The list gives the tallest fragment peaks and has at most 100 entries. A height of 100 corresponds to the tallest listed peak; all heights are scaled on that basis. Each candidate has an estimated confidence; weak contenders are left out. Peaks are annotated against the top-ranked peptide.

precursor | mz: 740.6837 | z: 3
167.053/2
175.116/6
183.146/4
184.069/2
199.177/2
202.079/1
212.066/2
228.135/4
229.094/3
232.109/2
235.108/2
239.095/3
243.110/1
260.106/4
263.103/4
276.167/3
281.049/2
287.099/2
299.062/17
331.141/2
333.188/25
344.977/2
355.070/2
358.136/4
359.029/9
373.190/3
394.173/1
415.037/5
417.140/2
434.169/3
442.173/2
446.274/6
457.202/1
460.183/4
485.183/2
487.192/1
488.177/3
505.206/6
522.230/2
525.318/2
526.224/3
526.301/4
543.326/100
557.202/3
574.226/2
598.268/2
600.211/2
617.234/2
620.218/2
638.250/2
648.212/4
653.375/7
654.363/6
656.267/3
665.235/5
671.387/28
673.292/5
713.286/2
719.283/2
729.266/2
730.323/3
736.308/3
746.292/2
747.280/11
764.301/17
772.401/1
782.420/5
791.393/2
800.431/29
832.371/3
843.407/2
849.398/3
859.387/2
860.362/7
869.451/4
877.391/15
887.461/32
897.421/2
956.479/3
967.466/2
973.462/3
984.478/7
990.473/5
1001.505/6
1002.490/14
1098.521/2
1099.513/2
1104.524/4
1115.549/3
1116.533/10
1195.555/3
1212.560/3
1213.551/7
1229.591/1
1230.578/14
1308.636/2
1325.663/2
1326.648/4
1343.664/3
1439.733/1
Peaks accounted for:
276.167: y2
333.188: y3
446.274: y4
543.326: y5
671.387: y6
800.431: y7
887.461: y8
1001.505: y9
1116.533: y10
1230.578: y11
1343.664: y12
263.103: b2
434.169: b4
505.206: b5
665.235: b6
764.301: b7
877.391: b8
990.473: b9
1104.524: b10
525.318: y5-H2O
526.301: y5-NH3
653.375: y6-H2O
654.363: y6-NH3
782.420: y7-H2O
869.451: y8-H2O
984.478: y9-NH3
1098.521: y10-H2O
1099.513: y10-NH3
1212.560: y11-H2O
1213.551: y11-NH3
1325.663: y12-H2O
1326.648: y12-NH3
1439.733: y13-NH3
417.140: b4-NH3
487.192: b5-H2O
488.177: b5-NH3
648.212: b6-NH3
746.292: b7-H2O
747.280: b7-NH3
859.387: b8-H2O
860.362: b8-NH3
235.108: a2
736.308: a7
849.398: a8
228.135: int(LN)
243.110: int(GNA)
260.106: int(C[Carbamidomethyl]V)
287.099: int(DGN)
358.136: int(DGNA)
373.190: int(C[Carbamidomethyl]VI)
457.202: int(LNN[Deamidated]N)
ID: FDGNAC[Carbamidomethyl]VILNN[Deamidated]NSEQPIGTR
ID confidence: leaning, 65%
Lower-ranked matches: FDGNAC[Carbamidomethyl]VILNNN[Deamidated]SEQPIGTR, doubtful, 30%
Positional isomers that this scan does not fully resolve.
Protein match: Large ribosomal subunit protein uL14 (rplN, A0A094XHP3)
Residues: 79-98
Organism: Enterobacter cloacae

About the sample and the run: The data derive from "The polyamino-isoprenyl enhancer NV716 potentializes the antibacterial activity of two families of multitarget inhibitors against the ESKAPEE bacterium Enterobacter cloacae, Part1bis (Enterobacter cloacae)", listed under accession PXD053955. The sample originates from Enterobacter cloacae. Sample details: strain: ATCC 23355; material: cell lysate; extract: streptavidin enrichment of click-labelled proteins. Cleavage enzyme: trypsin. Data were collected on Q Exactive Plus. Multiply charged fragments may be listed at their singly charged m/z, since the data were charge-deconvoluted.